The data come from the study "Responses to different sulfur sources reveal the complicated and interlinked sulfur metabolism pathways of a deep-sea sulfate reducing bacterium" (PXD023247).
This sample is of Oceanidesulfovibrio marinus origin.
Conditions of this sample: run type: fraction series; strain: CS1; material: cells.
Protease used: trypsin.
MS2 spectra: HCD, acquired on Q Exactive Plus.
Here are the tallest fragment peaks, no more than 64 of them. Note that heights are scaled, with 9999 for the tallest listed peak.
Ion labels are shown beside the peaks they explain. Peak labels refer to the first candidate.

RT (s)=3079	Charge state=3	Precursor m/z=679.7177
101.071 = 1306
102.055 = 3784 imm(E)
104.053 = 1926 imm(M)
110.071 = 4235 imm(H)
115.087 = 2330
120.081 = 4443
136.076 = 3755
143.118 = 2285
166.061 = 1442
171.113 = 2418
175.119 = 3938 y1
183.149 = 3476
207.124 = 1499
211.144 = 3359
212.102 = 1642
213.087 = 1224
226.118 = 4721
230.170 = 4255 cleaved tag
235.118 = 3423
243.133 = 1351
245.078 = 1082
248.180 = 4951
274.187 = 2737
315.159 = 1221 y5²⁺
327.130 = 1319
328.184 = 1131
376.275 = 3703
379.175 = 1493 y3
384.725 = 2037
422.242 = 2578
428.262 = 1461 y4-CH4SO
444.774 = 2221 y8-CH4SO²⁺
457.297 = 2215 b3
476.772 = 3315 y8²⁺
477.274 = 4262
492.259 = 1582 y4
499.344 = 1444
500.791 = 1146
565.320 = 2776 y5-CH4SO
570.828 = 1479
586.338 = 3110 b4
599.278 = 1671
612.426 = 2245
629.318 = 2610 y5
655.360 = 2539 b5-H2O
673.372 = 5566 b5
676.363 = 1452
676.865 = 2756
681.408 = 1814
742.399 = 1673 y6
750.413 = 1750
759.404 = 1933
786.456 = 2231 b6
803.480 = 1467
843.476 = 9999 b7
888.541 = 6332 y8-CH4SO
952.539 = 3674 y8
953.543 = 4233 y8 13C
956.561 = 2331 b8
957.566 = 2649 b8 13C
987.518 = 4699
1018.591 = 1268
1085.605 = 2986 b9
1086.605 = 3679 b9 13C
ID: [+229.1629]-GAVESLGLEPLLHLGM[+15.9949]R
Reliability: secure, 99%
Chemical formula: C87[13C]4H154N23[15N]O26S
Theoretical neutral mass: 2036.1291 Da
Error: +1.0 ppm
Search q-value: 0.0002
Taxon: Oceanidesulfovibrio marinus
Neutral mass: 2036.131 Da
Order taken from the database: G1-V3, P10-L11, G15-M16